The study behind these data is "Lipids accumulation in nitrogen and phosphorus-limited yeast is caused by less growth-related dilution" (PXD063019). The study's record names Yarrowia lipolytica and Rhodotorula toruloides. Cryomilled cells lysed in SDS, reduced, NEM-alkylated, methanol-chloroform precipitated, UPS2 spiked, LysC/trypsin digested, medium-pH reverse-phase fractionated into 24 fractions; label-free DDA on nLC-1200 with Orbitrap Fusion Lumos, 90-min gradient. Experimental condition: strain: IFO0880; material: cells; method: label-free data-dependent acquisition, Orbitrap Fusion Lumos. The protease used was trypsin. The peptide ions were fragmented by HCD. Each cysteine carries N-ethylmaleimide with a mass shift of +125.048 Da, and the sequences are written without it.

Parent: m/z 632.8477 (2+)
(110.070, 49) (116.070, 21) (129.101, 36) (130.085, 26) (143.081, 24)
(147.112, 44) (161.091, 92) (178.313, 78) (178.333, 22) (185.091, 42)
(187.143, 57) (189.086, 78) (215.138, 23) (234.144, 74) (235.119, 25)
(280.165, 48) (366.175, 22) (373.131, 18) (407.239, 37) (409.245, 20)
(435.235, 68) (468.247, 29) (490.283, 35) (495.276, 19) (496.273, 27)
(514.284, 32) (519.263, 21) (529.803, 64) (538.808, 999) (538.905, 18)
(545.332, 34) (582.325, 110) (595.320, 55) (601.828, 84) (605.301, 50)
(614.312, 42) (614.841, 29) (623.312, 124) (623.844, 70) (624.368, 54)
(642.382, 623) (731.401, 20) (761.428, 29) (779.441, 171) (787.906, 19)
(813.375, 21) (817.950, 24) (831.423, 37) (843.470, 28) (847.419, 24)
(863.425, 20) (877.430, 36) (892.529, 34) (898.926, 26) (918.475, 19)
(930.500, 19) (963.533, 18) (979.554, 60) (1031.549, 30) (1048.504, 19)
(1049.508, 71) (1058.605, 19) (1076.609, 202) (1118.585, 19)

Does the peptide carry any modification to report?
No, there is none to report.

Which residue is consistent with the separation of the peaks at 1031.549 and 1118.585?
The two peaks differ by 87.036; this matches serine (S), residue mass 87.032.

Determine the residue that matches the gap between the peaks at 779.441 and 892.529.
The gap equals 113.088 and corresponds to leucine or isoleucine (L/I), which has a residue mass of 113.084.

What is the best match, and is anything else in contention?
TSPSLHPPTLSK (0.99)

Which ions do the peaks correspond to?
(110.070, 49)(Imm-H) (116.070, 21)(?) (129.101, 36)(y1-18) (130.085, 26)(y1-17) (143.081, 24)(?)
(147.112, 44)(y1) (161.091, 92)(a2) (178.313, 78)(?) (178.333, 22)(?) (185.091, 42)(internal SP)
(187.143, 57)(internal TL-28) (189.086, 78)(b2) (215.138, 23)(internal TL) (234.144, 74)(y2) (235.119, 25)(internal HP)
(280.165, 48)(?) (366.175, 22)(?) (373.131, 18)(?) (407.239, 37)(?) (409.245, 20)(internal PPTL)
(435.235, 68)(internal PSLH) (468.247, 29)(b5-18) (490.283, 35)(y9(2+)) (495.276, 19)(?) (496.273, 27)(internal PPTLS)
(514.284, 32)(?) (519.263, 21)(?) (529.803, 64)(y10-18(2+)) (538.808, 999)(y10(2+)) (538.905, 18)(?)
(545.332, 34)(y5) (582.325, 110)(y11(2+)) (595.320, 55)(a6) (601.828, 84)(?) (605.301, 50)(b6-18)
(614.312, 42)(?) (614.841, 29)(?) (623.312, 124)(b6) (623.844, 70)(prec-18(2+)) (624.368, 54)(y6-18)
(642.382, 623)(y6) (731.401, 20)(?) (761.428, 29)(y7-18) (779.441, 171)(y7) (787.906, 19)(?)
(813.375, 21)(?) (817.950, 24)(?) (831.423, 37)(?) (843.470, 28)(?) (847.419, 24)(?)
(863.425, 20)(?) (877.430, 36)(?) (892.529, 34)(y8) (898.926, 26)(?) (918.475, 19)(b9)
(930.500, 19)(?) (963.533, 18)(?) (979.554, 60)(y9) (1031.549, 30)(b10) (1048.504, 19)(?)
(1049.508, 71)(?) (1058.605, 19)(y10-18) (1076.609, 202)(y10) (1118.585, 19)(b11)

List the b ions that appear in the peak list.
b2, b6, b9, b10 and b11.

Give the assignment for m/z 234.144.
m/z 234.144 corresponds to y2, i.e. the last 2 residues (SK), charge 1+.

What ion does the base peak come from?
The ion y10(2+) accounts for m/z 538.808: the last 10 residues (PSLHPPTLSK), charge 2+.